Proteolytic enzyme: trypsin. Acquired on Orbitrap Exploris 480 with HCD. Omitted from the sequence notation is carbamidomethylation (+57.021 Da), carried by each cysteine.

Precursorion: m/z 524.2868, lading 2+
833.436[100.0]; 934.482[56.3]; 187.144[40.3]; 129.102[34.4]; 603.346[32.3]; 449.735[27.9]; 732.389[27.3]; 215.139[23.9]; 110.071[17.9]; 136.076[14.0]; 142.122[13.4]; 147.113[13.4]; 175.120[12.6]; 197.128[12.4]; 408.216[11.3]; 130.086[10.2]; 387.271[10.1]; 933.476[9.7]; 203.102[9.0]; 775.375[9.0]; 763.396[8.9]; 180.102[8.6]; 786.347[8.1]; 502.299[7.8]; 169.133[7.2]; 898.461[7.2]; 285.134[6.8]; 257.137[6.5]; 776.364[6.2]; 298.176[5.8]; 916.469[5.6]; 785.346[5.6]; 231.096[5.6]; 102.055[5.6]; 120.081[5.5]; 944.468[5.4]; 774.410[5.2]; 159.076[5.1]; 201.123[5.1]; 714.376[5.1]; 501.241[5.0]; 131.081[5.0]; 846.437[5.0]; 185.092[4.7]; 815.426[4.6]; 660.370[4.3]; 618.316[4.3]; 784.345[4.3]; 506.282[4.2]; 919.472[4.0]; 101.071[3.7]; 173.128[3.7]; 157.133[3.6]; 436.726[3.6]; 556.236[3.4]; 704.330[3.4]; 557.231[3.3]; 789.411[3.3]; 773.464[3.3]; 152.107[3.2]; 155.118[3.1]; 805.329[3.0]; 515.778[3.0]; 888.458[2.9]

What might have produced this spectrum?
* ITTETDLVR | 99%

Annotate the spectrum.
175.120: y1+
387.271: y3+
502.299: y4+
603.346: y5+
732.389: y6+
833.436: y7+
934.482: y8+
215.139: b2+
714.376: y6-H2O+
815.426: y7-H2O+
408.216: y7-H2O++
916.469: y8-H2O+
197.128: b2-H2O+
298.176: b3-H2O+
187.144: a2+
515.778: precursor-NH3++
185.092: TT-H2O internal
203.102: TT internal
231.096: TE internal
102.055: imm E

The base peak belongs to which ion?
The peak at m/z 833.436 is assigned to y7+, which represents the last 7 residues (TETDLVR), charge 1+.

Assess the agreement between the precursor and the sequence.
The m/z should be 524.2877 in theory, so the error is -1.7 ppm.

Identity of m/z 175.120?
m/z: 175.120 | Ion: y1+ | Description: the last residue (R), charge 1+